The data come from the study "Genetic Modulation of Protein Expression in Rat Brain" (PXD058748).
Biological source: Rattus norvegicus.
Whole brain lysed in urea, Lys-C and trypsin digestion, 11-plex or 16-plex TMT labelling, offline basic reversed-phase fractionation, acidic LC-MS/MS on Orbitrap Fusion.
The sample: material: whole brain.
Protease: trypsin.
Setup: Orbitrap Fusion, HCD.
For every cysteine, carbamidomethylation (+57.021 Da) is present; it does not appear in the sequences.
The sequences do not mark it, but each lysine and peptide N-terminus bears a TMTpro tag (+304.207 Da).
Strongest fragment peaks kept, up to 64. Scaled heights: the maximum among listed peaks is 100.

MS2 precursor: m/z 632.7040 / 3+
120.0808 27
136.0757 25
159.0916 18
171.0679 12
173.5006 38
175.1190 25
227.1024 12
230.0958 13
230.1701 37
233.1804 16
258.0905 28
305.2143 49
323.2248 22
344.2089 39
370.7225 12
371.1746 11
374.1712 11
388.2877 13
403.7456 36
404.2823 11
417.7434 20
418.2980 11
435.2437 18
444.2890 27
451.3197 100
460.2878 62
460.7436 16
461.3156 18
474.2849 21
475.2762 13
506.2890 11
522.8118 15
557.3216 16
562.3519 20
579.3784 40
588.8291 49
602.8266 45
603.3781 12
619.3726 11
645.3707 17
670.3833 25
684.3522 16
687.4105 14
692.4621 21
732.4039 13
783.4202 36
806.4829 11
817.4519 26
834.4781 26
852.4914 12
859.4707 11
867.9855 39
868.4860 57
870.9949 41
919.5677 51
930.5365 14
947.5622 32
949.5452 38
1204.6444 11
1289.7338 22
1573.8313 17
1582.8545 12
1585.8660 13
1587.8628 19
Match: RPEFLPCLQK
Estimated confidence: firm
Other possibilities: n/a
Modified residues: only the fixed ones
Precursor error: -2.4 ppm
Intensity explained: 45%
Bonds covered: 8 of 9
Annotation: 120.0808 = F immonium, 305.2143 = intact tag, 344.2089 = b3^2, 371.1746 = int(LPC), 374.1712 = int(PEF), 417.7434 = b4^2, 451.3197 = y1, 461.3156 = b1, 474.2849 = b5^2, 475.2762 = y5^2, 522.8118 = b6^2, 562.3519 = y2-17, 579.3784 = y2, 602.8266 = b7^2, 670.3833 = b3-17, 687.4105 = b3, 692.4621 = y3, 806.4829 = a4, 817.4519 = b4-17, 834.4781 = b4, 852.4914 = y4, 919.5677 = a5, 930.5365 = b5-17, 947.5622 = b5, 949.5452 = y5, 1204.6444 = b7